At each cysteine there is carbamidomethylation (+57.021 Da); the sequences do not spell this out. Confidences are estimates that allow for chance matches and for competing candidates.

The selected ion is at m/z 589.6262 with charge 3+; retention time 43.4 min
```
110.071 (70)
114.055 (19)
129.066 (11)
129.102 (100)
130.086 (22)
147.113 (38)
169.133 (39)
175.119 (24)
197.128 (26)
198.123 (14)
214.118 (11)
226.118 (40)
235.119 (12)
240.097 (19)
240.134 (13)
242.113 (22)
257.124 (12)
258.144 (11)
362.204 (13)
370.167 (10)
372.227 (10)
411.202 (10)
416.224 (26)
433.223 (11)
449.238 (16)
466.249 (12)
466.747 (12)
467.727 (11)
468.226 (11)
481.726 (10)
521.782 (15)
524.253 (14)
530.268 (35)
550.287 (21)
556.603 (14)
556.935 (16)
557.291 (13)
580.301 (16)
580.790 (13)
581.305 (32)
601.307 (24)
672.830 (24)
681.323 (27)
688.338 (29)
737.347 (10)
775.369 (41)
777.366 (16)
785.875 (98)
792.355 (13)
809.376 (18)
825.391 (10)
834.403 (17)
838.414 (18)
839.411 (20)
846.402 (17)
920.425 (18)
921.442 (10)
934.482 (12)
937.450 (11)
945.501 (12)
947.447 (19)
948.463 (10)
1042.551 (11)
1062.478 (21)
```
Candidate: VPPEGPKDTASSANGPSR
Match confidence: 0.99
PTMs: none | Explained intensity: 41% | Backbone bonds with an ion: 13 of 17 | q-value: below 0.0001 | Source protein: BAG family molecular chaperone regulator 3 (Bag3, Q9JLV1) | Measured neutral mass: 1765.857 Da | Order taken from the database: G5-K7, G15-S17
Ions assigned:
```
110.071 (70) [?]
114.055 (19) [?]
129.066 (11) [?]
129.102 (100) [?]
130.086 (22) [?]
147.113 (38) [?]
169.133 (39) [a2]
175.119 (24) [y1]
197.128 (26) [b2]
198.123 (14) [?]
214.118 (11) [?]
226.118 (40) [?]
235.119 (12) [?]
240.097 (19) [?]
240.134 (13) [?]
242.113 (22) [int GPS]
257.124 (12) [y5-NH3 2+]
258.144 (11) [?]
362.204 (13) [?]
370.167 (10) [?]
372.227 (10) [?]
411.202 (10) [?]
416.224 (26) [y4]
433.223 (11) [?]
449.238 (16) [?]
466.249 (12) [?]
466.747 (12) [?]
467.727 (11) [?]
468.226 (11) [?]
481.726 (10) [?]
521.782 (15) [?]
524.253 (14) [y16 3+]
530.268 (35) [y5]
550.287 (21) [?]
556.603 (14) [y17 3+]
556.935 (16) [y17 3+ iso1]
557.291 (13) [?]
580.301 (16) [?]
580.790 (13) [?]
581.305 (32) [?]
601.307 (24) [y6]
672.830 (24) [y14 2+]
681.323 (27) [?]
688.338 (29) [y7]
737.347 (10) [y15 2+]
775.369 (41) [y8]
777.366 (16) [y16-NH3 2+]
785.875 (98) [y16 2+]
792.355 (13) [?]
809.376 (18) [?]
825.391 (10) [y17-H2O 2+]
834.403 (17) [y17 2+]
838.414 (18) [?]
839.411 (20) [?]
846.402 (17) [y9]
920.425 (18) [?]
921.442 (10) [?]
934.482 (12) [?]
937.450 (11) [?]
945.501 (12) [?]
947.447 (19) [y10]
948.463 (10) [?]
1042.551 (11) [?]
1062.478 (21) [y11]
```

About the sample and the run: Source organism: Mus musculus. The proteins were cleaved with trypsin. The measurements used Orbitrap Exploris 480 as the mass spectrometer and HCD for fragmentation.